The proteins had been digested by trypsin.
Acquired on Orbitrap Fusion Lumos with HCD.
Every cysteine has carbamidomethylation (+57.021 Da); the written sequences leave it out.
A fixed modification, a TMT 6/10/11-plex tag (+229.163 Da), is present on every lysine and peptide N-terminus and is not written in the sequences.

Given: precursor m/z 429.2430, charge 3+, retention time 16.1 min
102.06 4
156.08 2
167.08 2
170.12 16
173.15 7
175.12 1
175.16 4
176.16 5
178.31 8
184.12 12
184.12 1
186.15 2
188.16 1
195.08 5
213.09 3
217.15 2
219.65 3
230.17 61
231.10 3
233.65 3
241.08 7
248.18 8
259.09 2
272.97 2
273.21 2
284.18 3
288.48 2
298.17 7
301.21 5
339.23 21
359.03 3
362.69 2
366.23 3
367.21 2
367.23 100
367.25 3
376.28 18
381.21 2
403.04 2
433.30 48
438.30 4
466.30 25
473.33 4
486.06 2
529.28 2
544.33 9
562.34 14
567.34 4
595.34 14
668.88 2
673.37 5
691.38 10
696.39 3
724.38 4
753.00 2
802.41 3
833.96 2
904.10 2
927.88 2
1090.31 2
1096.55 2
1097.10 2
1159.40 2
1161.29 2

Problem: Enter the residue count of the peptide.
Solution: It contains 7 residues.

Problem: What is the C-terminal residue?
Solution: That is lysine (K).

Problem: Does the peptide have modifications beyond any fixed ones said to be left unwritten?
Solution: Nope.

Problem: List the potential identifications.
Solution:
  HVEEEGK (0.98)

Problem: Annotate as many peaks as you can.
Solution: 367.23: b1, 230.17: tag ion, 433.30: y2, 466.30: b2, 339.23: a1, 376.28: y1, 595.34: b3, 562.34: y3, 184.12: b1++, 691.38: y4, 544.33: y3-H2O, 241.08: internal-EE-H2O, 298.17: b3++, 673.37: y4-H2O, 724.38: b4, 102.06: imm(E), 438.30: a2, 567.34: a3, 231.10: internal-EE-CO, 233.65: b2++, 802.41: y5-H2O, 696.39: a4, 259.09: internal-EE, 362.69: b4++, 217.15: y2++

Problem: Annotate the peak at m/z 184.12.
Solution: That's b1++ at m/z 184.12, in other words the first residue (H), charge 2+.

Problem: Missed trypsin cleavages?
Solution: No site was missed.

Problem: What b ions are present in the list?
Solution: b1, b2, b3 and b4.

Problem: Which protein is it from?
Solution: Phosphoglycerate kinase 1 (Pgk1, P09411), residues 125 to 131; it is shared, with other genes numbering 1.